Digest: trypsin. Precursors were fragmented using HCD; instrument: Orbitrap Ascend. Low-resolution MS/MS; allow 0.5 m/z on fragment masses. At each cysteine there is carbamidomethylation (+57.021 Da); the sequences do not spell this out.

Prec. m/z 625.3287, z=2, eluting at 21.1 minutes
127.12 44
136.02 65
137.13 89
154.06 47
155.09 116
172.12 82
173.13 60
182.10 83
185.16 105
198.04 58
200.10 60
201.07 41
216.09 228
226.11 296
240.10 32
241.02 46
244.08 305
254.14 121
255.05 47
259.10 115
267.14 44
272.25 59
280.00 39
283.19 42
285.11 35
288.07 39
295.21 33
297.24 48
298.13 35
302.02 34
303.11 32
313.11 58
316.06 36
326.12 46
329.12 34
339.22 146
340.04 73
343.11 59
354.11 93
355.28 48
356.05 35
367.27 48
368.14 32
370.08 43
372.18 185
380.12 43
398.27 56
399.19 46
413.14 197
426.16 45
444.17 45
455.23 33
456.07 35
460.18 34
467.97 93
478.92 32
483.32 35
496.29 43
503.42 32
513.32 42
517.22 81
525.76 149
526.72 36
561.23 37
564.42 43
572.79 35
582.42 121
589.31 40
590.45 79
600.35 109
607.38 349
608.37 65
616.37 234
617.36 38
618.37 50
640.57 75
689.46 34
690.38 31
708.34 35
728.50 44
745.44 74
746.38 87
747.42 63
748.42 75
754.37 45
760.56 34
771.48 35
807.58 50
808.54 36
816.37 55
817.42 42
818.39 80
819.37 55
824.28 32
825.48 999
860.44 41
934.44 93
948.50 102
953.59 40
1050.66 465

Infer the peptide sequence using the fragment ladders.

Precursor m/z 625.3287 at 2+ works out to 1248.643 Da neutral mass.

Reading from the C-terminal end, the y series starts at water plus a proton (19.018):
y ion 185.16: +166.14 = an unresolved gap
y ion 313.11: +127.95 = K/Q
y ion 426.16: +113.05 = L/I
y ion 513.32: +87.16 = S
y ion 600.35: +87.03 = S
y ion 728.50: +128.15 = K/Q
y ion 825.48: +96.98 = P
y ion 953.59: +128.11 = K/Q
y ion 1050.66: +97.07 = P
Delta mass, final y ion to intact peptide (MH+): 198.99 = a gap (could be A + K/Q, in either order)

The b-ion series, read from the N-terminus, with a start of 1.007 (one proton):
b2 200.10: +199.09 = a gap (could be A + K/Q, in either order)
b3 297.24: +97.14 = P
b ion 824.28: +527.04 = an unresolved gap
Spacing between the final b ion and MH+ minus water: 407.36 = an unresolved gap

Combined: <199.09>P(K/Q)P(K/Q)SSL(K/Q)<166.14>. These steps give only the mass of each gap. Leu and Ile weigh the same, so both are written L.

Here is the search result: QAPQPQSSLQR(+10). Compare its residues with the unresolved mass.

QA accounts for the 199.09 gap (calc. 199.096).
R(+10) accounts for the 166.14 gap (calc. 166.109).
Whole peptide: calculated 1248.645 Da, measured 1248.643.

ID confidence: 99%
Labelled peaks: 172.12: a2 | 182.10: b2-H2O | 185.16: y1 | 200.10: b2 | 295.21: y2-H2O | 297.24: b3 | 313.11: y2 | 413.14: y7++ | 426.16: y3 | 496.29: y4-NH3 | 513.32: y4 | 525.76: y9++ | 582.42: y5-H2O | 600.35: y5 | 616.37: prec-H2O++ | 728.50: y6 | 824.28: b8 | 825.48: y7 | 953.59: y8 | 1050.66: y9